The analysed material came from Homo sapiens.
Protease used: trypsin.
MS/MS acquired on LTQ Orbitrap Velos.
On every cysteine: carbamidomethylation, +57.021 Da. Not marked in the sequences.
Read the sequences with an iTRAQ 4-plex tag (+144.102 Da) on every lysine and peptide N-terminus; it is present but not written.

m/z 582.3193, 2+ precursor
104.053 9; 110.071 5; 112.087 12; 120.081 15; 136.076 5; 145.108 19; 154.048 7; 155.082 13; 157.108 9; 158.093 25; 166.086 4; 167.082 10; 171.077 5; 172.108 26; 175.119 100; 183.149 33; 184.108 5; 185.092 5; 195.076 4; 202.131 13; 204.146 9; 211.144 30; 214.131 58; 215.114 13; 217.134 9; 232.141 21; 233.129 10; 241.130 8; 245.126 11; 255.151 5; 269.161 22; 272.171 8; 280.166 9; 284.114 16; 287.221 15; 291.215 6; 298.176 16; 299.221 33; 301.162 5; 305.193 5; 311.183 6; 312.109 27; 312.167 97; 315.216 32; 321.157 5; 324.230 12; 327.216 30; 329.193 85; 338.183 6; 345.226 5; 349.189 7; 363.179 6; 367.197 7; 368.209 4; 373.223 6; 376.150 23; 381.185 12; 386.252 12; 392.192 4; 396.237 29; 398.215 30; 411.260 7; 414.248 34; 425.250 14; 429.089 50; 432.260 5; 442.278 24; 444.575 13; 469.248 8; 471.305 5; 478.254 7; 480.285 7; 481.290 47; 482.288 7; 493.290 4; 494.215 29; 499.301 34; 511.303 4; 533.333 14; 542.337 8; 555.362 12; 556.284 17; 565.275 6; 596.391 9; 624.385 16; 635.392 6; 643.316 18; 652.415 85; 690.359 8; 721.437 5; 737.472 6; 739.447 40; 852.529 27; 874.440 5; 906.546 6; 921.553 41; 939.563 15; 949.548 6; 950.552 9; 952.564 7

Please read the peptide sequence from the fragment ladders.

The precursor m/z of 582.3193 at charge 2+ translates to a neutral mass of 1162.624 Da.

y series, read from the C-terminus, starting from water plus a proton (19.018):
y1 175.119: +156.101 = R
y2 232.141: +57.022 = G
y3 329.193: +97.052 = P
y4 442.278: +113.085 = L/I
y5 555.362: +113.084 = L/I
y6 652.415: +97.053 = P
y7 739.447: +87.032 = S
y8 852.529: +113.082 = L/I
What is left from the last y ion to MH+: 311.10 = S(+79.97) with the terminal +144.10

The peptide matched here is S(+79.97)LSPILPGR; its mass is calculated as 1162.623 Da. The masses do not tell L from I, so that choice is not read from the ladders.

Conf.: 99%
Fragment annotation:
* 175.119 = y1
* 232.141 = y2
* 329.193 = y3
* 442.278 = y4
* 555.362 = y5
* 652.415 = y6
* 739.447 = y7
* 852.529 = y8
* 312.109 = b1
* 157.108 = y1-H2O
* 158.093 = y1-NH3
* 214.131 = y2-H2O
* 215.114 = y2-NH3
* 311.183 = y3-H2O
* 312.167 = y3-NH3
* 425.250 = y4-NH3
* 635.392 = y6-NH3
* 721.437 = y7-H2O
* 327.216 = b2-H3PO4
* 414.248 = b3-H3PO4
* 494.215 = b3-H2O
* 511.303 = b4-H3PO4
* 624.385 = b5-H3PO4
* 737.472 = b6-H3PO4
* 284.114 = a1
* 533.333 = precursor-H3PO4^2
* 155.082 = int. PG
* 167.082 = int. SP-H2O
* 183.149 = int. PI-CO
* 185.092 = int. SP
* 211.144 = int. PI
* 280.166 = int. LSP-H2O
* 298.176 = int. LSP
* 324.230 = int. PIL
* 411.260 = int. LSPI
* 112.087 = R-NH3 immonium
* 145.108 = intact tag